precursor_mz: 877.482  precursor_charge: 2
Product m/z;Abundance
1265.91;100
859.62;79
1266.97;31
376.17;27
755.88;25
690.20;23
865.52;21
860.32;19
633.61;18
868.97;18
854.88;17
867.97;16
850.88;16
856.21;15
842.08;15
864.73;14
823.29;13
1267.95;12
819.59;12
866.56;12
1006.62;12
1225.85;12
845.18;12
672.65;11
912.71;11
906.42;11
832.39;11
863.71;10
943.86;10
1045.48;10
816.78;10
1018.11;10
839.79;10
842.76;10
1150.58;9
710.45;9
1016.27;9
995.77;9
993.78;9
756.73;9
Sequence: DFILPYYGLGQVQLK [highly likely]
Molecular formula: C85H128N18O22
Intensity explained: 35%
Cleavages seen: 4 of 14
Interpreted peaks: 672.65 (y6+) | 842.76 (y8+) | 1265.91 (y11+) | 633.61 (y11++) | 690.20 (y12++) | 376.17 (b3+) | 912.71 (b7+) | 868.97 (prec-H2O++) | 1266.97 (y11+ isotope)

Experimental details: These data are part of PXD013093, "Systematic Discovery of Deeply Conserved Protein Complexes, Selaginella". Organism: Selaginella moellendorffii. Enzymatic digestion was performed using trypsin. The peptides were measured on Orbitrap Fusion Lumos. Fragment masses are of low resolution, good to about 0.5 m/z.